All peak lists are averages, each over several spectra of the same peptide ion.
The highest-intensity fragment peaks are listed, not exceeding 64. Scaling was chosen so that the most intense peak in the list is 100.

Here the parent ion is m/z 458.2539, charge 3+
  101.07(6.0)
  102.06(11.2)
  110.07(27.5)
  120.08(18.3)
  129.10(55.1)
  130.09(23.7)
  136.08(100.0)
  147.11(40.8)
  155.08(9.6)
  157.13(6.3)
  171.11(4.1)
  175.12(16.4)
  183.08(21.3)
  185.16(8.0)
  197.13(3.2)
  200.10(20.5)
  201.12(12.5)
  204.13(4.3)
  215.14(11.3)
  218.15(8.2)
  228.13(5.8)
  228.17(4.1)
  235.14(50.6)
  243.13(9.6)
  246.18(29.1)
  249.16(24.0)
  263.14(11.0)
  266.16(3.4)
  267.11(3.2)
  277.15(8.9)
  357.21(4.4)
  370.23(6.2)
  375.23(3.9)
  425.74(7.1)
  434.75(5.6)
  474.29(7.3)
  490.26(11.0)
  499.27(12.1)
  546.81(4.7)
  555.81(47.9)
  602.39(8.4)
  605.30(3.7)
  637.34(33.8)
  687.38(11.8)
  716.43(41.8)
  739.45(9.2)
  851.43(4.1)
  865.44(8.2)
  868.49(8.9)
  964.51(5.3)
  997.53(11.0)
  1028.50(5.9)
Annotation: 147.11 y1 +K, 246.18 y2 +V, 375.23 y3 +E, 474.29 y4 +V, 602.39 y5 +K, 739.45 y6 +H, 370.23 y6^2, 868.49 y7 +E, 434.75 y7^2, 997.53 y8 +E, 499.27 y8^2, 555.81 y9^2 +L, 637.34 y10^2 +Y, 263.14 b2 +VY, 129.10 y1-H2O, 130.09 y1-NH3, 228.17 y2-H2O, 357.21 y3-H2O, 425.74 y7-H2O^2, 490.26 y8-H2O^2, 546.81 y9-H2O^2, 235.14 a2, 215.14 int. LE-CO, 243.13 int. LE, 249.16 int. YL-CO, 266.16 int. HK, 267.11 int. EH, 277.15 int. YL, 102.06 E immonium, 110.07 H immonium, 136.08 Y immonium
Likeliest peptide: VYLEEHKVEVK
ID confidence: 99%
PTMs: none
Formula: C63H101N15O19
Matched intensity: 73%
Bond coverage: 10 of 10
Species: Escherichia coli

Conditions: The sample under study is from Escherichia coli. Fragmentation | HCD.